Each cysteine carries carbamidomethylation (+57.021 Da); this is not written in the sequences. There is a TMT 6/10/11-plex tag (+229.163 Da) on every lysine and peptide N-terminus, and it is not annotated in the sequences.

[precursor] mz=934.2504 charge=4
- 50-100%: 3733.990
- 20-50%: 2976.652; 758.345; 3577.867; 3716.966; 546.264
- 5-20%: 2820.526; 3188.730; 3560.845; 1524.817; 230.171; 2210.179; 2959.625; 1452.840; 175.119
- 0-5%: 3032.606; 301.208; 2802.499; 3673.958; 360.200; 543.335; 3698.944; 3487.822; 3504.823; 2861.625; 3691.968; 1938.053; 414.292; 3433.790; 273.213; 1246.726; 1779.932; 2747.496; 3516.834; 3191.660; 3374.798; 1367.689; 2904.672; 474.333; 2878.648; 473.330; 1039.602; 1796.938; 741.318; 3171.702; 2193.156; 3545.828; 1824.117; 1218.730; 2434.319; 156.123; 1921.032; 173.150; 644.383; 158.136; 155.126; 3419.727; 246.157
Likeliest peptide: ALETMNKYDLSGRPLNIKEDPDGENAR
Confidence in the match: very strong
Competing matches: none in contention
Formula: C152[13C]12H268N41[15N]3O52S | Theoretical neutral mass: 3732.9714 Da | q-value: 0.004 | Source protein: Myelin expression factor 2 (MYEF2, Q9P2K5) | Precursor neutral mass: 3732.972 Da
Matched peaks:
| m/z | ion |
|---|---|
| 175.119 | y1 |
| 230.171 | cleaved tag |
| 246.157 | y2 |
| 273.213 | a1 |
| 301.208 | b1 |
| 360.200 | y3 |
| 414.292 | b2 |
| 543.335 | b3 |
| 546.264 | y5 |
| 644.383 | b4 |
| 741.318 | y7-NH3 |
| 758.345 | y7 |
| 1218.730 | a7 |
| 1246.726 | b7 |
| 1524.817 | b9 |
| 1796.938 | y14 |
| 1921.032 | b13-NH3 |
| 1938.053 | b13 |
| 2193.156 | y18-NH3 |
| 2210.179 | y18 |
| 2861.625 | b19 |
| 2959.625 | b20-NH3 |
| 2976.652 | b20 |
| 3171.702 | b22-NH3 |
| 3188.730 | b22 |
| 3191.660 | y24 |
| 3374.798 | b24 |
| 3433.790 | y26 |
| 3733.990 | parent |

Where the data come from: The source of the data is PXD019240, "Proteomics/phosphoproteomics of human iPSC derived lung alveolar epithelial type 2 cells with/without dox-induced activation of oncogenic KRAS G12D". The sample was prepared from Homo sapiens. The sample: strain: iPSC line with NKX2-1 GFP and SFTPC tdTomato reporters; material: iPSC-derived alveolar epithelial type 2 cells; genotype: doxycycline-inducible KRAS G12D in AAVS1; extract: whole proteome; tmt mix: doxycycline vs vehicle. Cleavage enzyme: trypsin. MS instrument: Q Exactive HF-X. Fragment m/z values are singly charged equivalents where a charge could be assigned, and as recorded otherwise.